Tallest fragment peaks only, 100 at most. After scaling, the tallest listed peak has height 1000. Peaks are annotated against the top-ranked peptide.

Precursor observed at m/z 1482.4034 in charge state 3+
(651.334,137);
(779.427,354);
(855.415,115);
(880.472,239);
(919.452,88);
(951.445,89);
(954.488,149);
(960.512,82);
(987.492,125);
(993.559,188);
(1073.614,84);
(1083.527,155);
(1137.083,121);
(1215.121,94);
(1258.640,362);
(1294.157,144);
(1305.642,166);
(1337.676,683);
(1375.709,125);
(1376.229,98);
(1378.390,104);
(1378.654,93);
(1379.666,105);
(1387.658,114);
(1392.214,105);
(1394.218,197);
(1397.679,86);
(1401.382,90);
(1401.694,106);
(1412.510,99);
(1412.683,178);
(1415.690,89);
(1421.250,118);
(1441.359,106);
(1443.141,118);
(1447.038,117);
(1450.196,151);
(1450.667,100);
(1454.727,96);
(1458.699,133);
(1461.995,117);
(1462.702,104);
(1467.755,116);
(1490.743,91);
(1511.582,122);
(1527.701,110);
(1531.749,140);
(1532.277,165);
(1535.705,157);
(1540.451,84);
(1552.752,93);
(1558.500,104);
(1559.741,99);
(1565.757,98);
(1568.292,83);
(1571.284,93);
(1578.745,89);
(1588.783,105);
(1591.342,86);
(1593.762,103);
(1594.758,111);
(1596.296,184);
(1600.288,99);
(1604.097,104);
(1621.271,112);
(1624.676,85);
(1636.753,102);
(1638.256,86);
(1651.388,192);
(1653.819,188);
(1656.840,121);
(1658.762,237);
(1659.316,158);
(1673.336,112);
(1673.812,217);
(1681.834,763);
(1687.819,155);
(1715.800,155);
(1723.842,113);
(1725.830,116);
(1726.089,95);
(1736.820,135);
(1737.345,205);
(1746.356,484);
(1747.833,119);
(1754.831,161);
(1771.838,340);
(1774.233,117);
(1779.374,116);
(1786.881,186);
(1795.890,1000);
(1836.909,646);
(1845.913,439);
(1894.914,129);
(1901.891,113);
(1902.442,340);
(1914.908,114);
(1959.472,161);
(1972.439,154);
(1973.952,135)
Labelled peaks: 960.512 -> y8, 1073.614 -> y9, 1375.709 -> y12, 1836.909 -> y16, 1973.952 -> y17, 987.492 -> y17++, 1137.083 -> y20++, 1215.121 -> y21++, 1258.640 -> y22++, 1294.157 -> y23++, 1337.676 -> y24++, 1394.218 -> y25++, 1467.755 -> y26++, 1596.296 -> y28++, 1681.834 -> y30++, 1746.356 -> y31++, 1795.890 -> y32++, 1902.442 -> y34++, 855.415 -> b8, 954.488 -> b9, 1083.527 -> b10, 1658.762 -> b15, 1771.838 -> b16, 1914.908 -> b35++, 1673.336 -> y30-NH3++, 1737.345 -> y31-H2O++, 1786.881 -> y32-H2O++, 1754.831 -> b16-NH3
What it could be: {"LGEDNINVVEGNEQFISASK[Formyl]SIVHPSYNSNTLNNDIMLIK": "40%", "something unlisted": "60%"}
Observed mass: 4444.188 Da

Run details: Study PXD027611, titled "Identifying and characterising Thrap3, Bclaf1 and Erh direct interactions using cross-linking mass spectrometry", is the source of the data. Sample origin: Mus musculus. Experimental condition: strain: mouse embryonic stem cells; material: nuclear extract; treatment: DSSO cross-linking; extract: anti-ARID1A immunoprecipitation, high-pH reversed-phase fractionated. The proteins underwent trypsin digestion. Instrument: Orbitrap Fusion Lumos, CID.